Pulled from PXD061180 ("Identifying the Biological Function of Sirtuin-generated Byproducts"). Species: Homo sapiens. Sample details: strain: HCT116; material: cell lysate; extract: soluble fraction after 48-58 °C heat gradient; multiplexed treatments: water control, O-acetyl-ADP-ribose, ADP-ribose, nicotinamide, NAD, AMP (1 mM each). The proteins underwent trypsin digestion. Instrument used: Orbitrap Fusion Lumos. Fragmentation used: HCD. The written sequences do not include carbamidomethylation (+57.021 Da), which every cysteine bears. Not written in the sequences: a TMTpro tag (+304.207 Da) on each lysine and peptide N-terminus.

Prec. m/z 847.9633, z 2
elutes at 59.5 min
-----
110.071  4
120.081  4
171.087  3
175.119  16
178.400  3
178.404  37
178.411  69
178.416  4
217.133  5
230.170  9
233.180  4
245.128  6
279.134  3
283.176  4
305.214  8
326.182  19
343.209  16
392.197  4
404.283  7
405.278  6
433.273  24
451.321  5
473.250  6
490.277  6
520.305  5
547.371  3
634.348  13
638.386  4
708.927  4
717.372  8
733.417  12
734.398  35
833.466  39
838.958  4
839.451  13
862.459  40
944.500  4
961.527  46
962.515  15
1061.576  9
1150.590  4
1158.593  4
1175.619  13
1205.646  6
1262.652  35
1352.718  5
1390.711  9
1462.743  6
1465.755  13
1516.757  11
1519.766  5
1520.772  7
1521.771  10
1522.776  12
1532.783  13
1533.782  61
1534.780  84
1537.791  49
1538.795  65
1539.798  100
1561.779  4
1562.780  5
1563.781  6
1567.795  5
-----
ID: QSNVEVPFFPAR
Est. probability: 99%
Modified residues: only the fixed ones
Chemical formula: C72[13C]7H120N18[15N]2O21
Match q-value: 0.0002
Neutral mass: 1693.912 Da
Fragment annotation:
| m/z | ion |
|---|---|
| 175.12 | y1 |
| 343.21 | y3 |
| 490.28 | y4 |
| 734.40 | y6 |
| 833.47 | y7 |
| 962.52 | y8 |
| 1061.58 | y9 |
| 1175.62 | y10 |
| 1262.65 | y11 |
| 433.27 | b1 |
| 520.31 | b2 |
| 634.35 | b3 |
| 733.42 | b4 |
| 862.46 | b5 |
| 961.53 | b6 |
| 1205.65 | b8 |
| 1352.72 | b9 |
| 326.18 | y3-NH3 |
| 473.25 | y4-NH3 |
| 717.37 | y6-NH3 |
| 1158.59 | y10-NH3 |
| 944.50 | b6-NH3 |
| 405.28 | a1 |
| 838.96 | p-H2O^2 |
| 839.45 | p-NH3^2 |
| 392.20 | int. PFF |
| 120.08 | imm. F |
| 305.21 | intact tag |